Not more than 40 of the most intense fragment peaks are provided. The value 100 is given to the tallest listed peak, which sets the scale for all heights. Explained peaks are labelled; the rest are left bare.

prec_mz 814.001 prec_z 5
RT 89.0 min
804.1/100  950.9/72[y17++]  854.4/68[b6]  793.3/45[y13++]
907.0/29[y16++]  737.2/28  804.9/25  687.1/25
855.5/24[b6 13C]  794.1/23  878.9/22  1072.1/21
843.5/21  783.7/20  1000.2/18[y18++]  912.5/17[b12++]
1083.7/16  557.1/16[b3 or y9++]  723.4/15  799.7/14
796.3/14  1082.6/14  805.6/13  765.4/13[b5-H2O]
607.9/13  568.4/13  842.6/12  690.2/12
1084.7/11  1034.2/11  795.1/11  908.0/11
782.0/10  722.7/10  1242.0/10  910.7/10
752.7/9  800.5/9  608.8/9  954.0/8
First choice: [TMT6plex]-VVEPEAPQEEEK[TMT6plex]DEVSGAVIEDDAGEMEQHRR
Conf.: 90%
Alternatives: none in contention
Modified residues: a TMT 6/10/11-plex tag on the N-terminus and a TMT 6/10/11-plex tag on K12
Molecular formula: C164[13C]8H275N45[15N]2O64S
Bonds covered: 6 of 31
Protein match: Pre-mRNA-splicing factor cef-1 (PAPYR_7033, A0ABQ8UDV5)
Protein positions: 455-486
Neutral mass: 4064.969 Da
Order taken from the database: V1-A6, P7-K12, D13-E14, G17-V19, I20-R32

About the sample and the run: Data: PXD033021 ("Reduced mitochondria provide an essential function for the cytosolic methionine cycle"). Origin (species): Paratrimastix pyriformis. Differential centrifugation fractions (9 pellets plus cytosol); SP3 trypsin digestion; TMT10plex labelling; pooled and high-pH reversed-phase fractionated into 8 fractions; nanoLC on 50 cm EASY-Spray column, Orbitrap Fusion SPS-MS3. Recorded for this sample: material: cells; tmt channels: differential centrifugation subcellular fractions (LOPIT). Protease for the digest: trypsin. Spectra were acquired by CID fragmentation; the instrument was Orbitrap Fusion. Low-resolution MS/MS; allow 0.5 m/z on fragment masses.